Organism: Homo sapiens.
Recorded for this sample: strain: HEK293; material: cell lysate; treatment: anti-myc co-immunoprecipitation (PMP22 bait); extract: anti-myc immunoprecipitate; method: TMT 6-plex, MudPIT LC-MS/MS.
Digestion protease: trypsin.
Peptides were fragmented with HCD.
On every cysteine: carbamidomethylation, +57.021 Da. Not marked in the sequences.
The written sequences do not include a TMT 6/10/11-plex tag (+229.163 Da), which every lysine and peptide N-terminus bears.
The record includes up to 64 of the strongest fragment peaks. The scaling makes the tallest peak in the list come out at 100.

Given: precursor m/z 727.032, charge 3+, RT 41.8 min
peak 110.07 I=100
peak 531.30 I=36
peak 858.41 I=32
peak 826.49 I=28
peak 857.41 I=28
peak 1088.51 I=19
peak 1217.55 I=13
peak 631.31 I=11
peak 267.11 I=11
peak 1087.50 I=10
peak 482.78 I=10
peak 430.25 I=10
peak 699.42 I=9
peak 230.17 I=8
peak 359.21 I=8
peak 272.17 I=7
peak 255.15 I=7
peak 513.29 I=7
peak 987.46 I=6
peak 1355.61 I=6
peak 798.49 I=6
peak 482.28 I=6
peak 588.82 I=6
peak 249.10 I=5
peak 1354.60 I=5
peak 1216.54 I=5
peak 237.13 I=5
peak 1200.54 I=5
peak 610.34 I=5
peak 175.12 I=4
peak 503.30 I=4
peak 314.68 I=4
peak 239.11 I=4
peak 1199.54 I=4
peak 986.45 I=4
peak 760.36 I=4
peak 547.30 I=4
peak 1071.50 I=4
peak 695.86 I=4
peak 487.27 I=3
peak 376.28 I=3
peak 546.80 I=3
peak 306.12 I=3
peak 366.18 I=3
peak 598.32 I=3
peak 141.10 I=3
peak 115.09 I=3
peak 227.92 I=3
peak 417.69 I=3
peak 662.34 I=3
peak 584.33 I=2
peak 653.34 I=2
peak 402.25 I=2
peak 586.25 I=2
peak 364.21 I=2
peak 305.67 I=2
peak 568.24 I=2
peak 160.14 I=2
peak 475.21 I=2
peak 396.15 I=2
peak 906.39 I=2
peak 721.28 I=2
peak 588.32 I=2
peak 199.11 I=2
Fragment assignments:
175.12	y(1)
272.17	y(2)
631.31	y(6)
760.36	y(7)
857.41	y(8)
986.45	y(9)
1087.50	y(10)
1216.54	y(11)
359.21	b(1)
430.25	b(2)
531.30	b(3)
826.49	b(6)
482.28	b(7)²⁺
546.80	b(8)²⁺
255.15	y(2)-NH3
513.29	b(3)-H2O
610.34	b(4)-H2O
588.32	b(9)-H2O²⁺
402.25	a(2)
503.30	a(3)
798.49	a(6)
199.11	int. TP
237.13	int. VH
239.11	int. HE-CO
249.10	int. HE-H2O
267.11	int. HE
366.18	int. VHE
586.25	int. PESGSQ
110.07	Imm-H
230.17	tag ion
547.30	b(8)²⁺ iso1
Suggested sequence: EATPVVHETEPESGSQPR, 0.99
PTMs: only the fixed ones | Elemental formula: C89[13C]4H148N25[15N]O34 | Calculated monoisotopic mass: 2178.0756 Da | Backbone bonds with an ion: 12 of 17 | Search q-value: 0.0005 | Protein match: Protein PRRC2C (PRRC2C, Q9Y520) | Stretches of unproven order: P4-V6, S13-Q16